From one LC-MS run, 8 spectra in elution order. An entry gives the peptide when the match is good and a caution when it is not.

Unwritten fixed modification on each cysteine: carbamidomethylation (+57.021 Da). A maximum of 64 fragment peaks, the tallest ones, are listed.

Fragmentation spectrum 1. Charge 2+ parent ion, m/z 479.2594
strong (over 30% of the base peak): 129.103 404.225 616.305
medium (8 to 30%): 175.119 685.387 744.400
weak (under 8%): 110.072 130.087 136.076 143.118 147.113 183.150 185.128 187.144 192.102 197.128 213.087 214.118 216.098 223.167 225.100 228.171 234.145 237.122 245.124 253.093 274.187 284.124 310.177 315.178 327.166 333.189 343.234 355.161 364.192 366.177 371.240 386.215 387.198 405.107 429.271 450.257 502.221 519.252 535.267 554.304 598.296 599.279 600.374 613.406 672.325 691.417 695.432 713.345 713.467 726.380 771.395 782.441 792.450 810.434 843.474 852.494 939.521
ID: GGVKPDAASR
Est. probability: 0.99
Fragment annotation: 175.119 is y(1) | 213.087 is int(PD) | 214.118 is b(3) | 228.171 is int(VK) | 245.124 is y(2)-17 | 284.124 is int(PDA) | 315.178 is y(3)-18 | 333.189 is y(3) | 355.161 is int(PDAA) | 364.192 is y(7)-17(2+) | 386.215 is y(4)-18 | 387.198 is y(4)-17 | 404.225 is y(4) | 502.221 is y(5)-17 | 519.252 is y(5) | 598.296 is y(6)-18 | 599.279 is y(6)-17 | 616.305 is y(6) | 744.400 is y(7) | 843.474 is y(8)

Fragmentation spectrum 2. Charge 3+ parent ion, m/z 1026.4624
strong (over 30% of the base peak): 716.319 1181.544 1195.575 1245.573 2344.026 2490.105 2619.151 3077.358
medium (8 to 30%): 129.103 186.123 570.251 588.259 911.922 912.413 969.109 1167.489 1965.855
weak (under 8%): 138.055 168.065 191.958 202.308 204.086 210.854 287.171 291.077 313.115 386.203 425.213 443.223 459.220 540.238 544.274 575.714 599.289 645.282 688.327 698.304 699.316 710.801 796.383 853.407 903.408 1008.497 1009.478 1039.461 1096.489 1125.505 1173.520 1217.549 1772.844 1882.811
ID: GDTGKEGAP(ox)GPQGSP(ox)GPSGTDGERGPP(ox)GSP(ox)GPR
Est. probability: 0.30
Fragment annotation: 186.123 is int(GK) | 287.171 is int(TGK) | 313.115 is b(4)-18 | 386.203 is int(KEGA) | 425.213 is y(4)-17 | 459.220 is b(5) | 540.238 is int(P(ox)GPQGS) | 570.251 is b(6)-18 | 588.259 is b(6) | 645.282 is b(7) | 688.327 is a(8) | 698.304 is b(8)-18 | 716.319 is b(8) | 796.383 is y(8) | 853.407 is y(9) | 903.408 is y(19)-17(2+) | 911.922 is y(19)(2+) | 969.109 is y(31)(3+) | 1039.461 is y(22)-17(2+) | 1096.489 is y(23)(2+) | 1181.544 is y(25)(2+) | 1195.575 is y(12) | 1245.573 is y(27)(2+) | 1882.811 is b(21) | 2344.026 is y(25)-18 | 2490.105 is y(27) | 2619.151 is y(28) | 3077.358 is precursor

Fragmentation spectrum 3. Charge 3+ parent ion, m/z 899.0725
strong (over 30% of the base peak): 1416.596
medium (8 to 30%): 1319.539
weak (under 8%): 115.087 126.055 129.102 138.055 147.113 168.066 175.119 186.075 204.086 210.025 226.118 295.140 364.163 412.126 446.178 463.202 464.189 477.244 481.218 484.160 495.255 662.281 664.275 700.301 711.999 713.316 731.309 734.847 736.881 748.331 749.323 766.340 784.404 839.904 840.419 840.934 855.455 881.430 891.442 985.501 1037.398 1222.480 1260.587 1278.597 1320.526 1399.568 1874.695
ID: QHSQPSTPQSSLPPGQNVCAECER at M+1
Est. probability: 0.90
Fragment annotation: 175.119 is y(1) | 226.118 is int(QP) | 446.178 is y(3)-18 | 463.202 is b(4)-18 | 464.189 is y(3) | 481.218 is b(4) | 664.275 is y(5) | 700.301 is y(12)-17(2+) | 748.331 is b(7)-18 | 749.323 is b(7)-17 | 766.340 is b(7) | 1037.398 is y(8) | 1222.480 is y(10) | 1260.587 is b(12)-18 | 1278.597 is b(12) | 1319.539 is y(11) | 1399.568 is y(12)-17 | 1416.596 is y(12)

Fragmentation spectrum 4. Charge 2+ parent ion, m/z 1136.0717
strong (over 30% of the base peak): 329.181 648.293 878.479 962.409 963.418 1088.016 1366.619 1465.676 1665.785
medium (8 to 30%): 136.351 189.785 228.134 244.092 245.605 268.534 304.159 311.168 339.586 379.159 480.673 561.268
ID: INTYLSLVACPCPHAANQLK at M+1
Est. probability: 0.90
Fragment annotation: 228.134 is b(2) | 311.168 is b(3)-18 | 329.181 is b(3) | 379.159 is int(NTY) | 648.293 is y(11)(2+) | 878.479 is y(8) | 1366.619 is y(12) | 1465.676 is y(13) | 1665.785 is y(15)

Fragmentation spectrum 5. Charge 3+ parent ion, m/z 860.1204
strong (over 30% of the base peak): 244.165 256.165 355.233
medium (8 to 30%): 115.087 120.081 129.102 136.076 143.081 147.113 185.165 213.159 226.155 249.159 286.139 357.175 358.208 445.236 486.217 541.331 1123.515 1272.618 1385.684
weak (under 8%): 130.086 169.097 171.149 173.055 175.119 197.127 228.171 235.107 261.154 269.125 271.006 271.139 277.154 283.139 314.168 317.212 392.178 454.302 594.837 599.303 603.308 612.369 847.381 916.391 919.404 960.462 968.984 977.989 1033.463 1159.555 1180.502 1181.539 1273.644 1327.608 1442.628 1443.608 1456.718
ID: (carb)-VLVVGNPANTNALICSHYAPSIPK
Est. probability: 0.40
Fragment annotation: 115.087 is a(1) | 129.102 is y(1)-18 | 130.086 is y(1)-17 | 136.076 is immonium Y | 143.081 is b(1) | 147.113 is y(1) | 169.097 is int(PA) | 185.165 is int(LV-28) | 213.159 is int(LV) | 226.155 is y(2)-18 | 228.171 is a(2) | 235.107 is int(YA) | 244.165 is y(2) | 256.165 is b(2) | 269.125 is int(GNP) | 271.139 is int(VGN) | 283.139 is int(NPA) | 355.233 is b(3) | 454.302 is b(4) | 541.331 is y(5) | 612.369 is y(6) | 968.984 is y(18)-17(2+) | 1159.555 is y(10)

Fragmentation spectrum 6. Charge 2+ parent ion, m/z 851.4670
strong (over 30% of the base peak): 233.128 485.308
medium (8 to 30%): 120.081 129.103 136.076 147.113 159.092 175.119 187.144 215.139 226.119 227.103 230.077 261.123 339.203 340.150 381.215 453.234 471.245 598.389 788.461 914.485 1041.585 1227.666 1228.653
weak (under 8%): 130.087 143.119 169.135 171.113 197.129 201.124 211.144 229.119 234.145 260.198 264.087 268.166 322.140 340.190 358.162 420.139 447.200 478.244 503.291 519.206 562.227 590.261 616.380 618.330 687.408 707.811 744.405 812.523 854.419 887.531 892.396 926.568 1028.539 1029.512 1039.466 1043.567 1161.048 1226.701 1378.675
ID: TLPYWN(deam)NTIIPQLK
Est. probability: 0.95
Fragment annotation: 129.103 is y(1)-18 | 130.087 is y(1)-17 | 136.076 is immonium Y | 147.113 is y(1) | 159.092 is immonium W | 187.144 is a(2) | 197.129 is b(2)-18 | 215.139 is b(2) | 260.198 is y(2) | 339.203 is int(IPQ) | 447.200 is int(PYW) | 485.308 is y(4) | 562.227 is int(PYWN(deam)) | 598.389 is y(5) | 744.405 is y(12)(2+) | 812.523 is y(7) | 926.568 is y(8) | 1041.585 is y(9) | 1227.666 is y(10)

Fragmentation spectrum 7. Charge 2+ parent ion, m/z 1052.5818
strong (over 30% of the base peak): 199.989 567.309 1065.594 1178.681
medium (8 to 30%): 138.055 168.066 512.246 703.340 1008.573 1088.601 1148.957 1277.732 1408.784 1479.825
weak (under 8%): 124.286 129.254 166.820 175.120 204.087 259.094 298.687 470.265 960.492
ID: PTGGAGAIAMVIGPNAPLIIDR
Est. probability: 0.90
Fragment annotation: 175.120 is y(1) | 512.246 is b(7) | 1008.573 is y(9) | 1065.594 is y(10) | 1178.681 is y(11) | 1277.732 is y(12) | 1408.784 is y(13) | 1479.825 is y(14)

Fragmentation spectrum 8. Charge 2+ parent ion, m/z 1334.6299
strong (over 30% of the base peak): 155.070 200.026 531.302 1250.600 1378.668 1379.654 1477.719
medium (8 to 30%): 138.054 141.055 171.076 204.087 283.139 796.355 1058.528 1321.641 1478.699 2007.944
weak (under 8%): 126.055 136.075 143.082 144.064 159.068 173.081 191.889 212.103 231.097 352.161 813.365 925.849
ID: TEFPNASGESGIVGAPSAMAFDWLGR at M+1
Est. probability: 0.90
Fragment annotation: 212.103 is int(PN) | 231.097 is b(2) | 283.139 is int(PNA) | 531.302 is y(4) | 1250.600 is y(11) | 1321.641 is y(12) | 1378.668 is y(13) | 1477.719 is y(14) | 2007.944 is y(20)

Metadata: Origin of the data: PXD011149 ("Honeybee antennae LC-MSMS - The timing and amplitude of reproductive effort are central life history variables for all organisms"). Organism of origin: Apis mellifera. Proteolytic enzyme: trypsin. Measured on Q Exactive.